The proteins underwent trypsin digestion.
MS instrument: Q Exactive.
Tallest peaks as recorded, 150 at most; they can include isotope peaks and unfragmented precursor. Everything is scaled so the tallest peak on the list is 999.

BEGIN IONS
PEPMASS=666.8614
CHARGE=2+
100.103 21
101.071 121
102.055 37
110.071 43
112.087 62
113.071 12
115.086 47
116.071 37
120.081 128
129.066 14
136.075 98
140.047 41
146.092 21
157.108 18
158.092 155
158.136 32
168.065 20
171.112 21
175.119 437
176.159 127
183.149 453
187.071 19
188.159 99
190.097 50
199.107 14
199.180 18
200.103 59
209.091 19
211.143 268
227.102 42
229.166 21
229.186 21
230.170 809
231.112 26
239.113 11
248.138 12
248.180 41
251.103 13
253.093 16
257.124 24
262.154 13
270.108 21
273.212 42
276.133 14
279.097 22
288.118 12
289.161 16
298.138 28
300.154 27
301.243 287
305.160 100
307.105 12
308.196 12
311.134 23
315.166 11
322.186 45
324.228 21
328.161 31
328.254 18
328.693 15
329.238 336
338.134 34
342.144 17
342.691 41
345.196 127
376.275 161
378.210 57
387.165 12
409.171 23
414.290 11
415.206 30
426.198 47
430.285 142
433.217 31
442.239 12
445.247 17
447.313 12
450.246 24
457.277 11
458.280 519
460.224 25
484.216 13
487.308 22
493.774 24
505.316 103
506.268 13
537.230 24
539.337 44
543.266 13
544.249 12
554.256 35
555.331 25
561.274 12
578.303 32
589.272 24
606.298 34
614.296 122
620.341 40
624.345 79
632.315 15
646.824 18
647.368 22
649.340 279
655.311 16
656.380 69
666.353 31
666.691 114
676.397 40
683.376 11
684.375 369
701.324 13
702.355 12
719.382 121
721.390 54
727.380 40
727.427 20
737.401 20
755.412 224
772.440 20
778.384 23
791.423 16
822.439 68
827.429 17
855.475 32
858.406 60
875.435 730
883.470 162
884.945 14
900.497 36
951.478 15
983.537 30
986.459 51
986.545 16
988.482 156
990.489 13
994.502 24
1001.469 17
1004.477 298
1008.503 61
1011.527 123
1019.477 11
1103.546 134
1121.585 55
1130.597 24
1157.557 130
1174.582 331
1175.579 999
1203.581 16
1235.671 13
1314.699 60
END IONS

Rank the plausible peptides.
[TMT6plex]-VEPEAQQFR
Posterior probability: 0.99

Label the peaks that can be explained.
101.071	Q immonium
102.055	E immonium
112.087	R-NH3 immonium
120.081	F immonium
157.108	y1-H2O
158.092	y1-NH3
175.119	y1
199.107	internal EP-CO
200.103	internal AQ
209.091	internal EP-H2O
227.102	internal EP
230.170	tag ion
248.138	internal QF-CO
257.124	internal QQ
276.133	internal QF
298.138	internal PEA
301.243	a1
305.160	y2-NH3
322.186	y2
328.161	internal AQQ
329.238	b1
426.198	internal PEAQ
430.285	a2
433.217	y3-NH3
450.246	y3
458.280	b2
554.256	internal PEAQQ
555.331	b3
561.274	y4-NH3
578.303	y4
632.315	y5-NH3
649.340	y5
656.380	a4
684.375	b4
701.324	internal PEAQQF
737.401	b5-H2O
755.412	b5
778.384	y6
855.475	a6
858.406	y7-NH3
875.435	y7
883.470	b6
983.537	a7
986.459	y8-H2O
994.502	b7-NH3
1004.477	y8
1011.527	b7

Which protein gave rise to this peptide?
Uncharacterized protein (NEMVEDRAFT_v1g221291, A7T2A8), residues 48 to 56.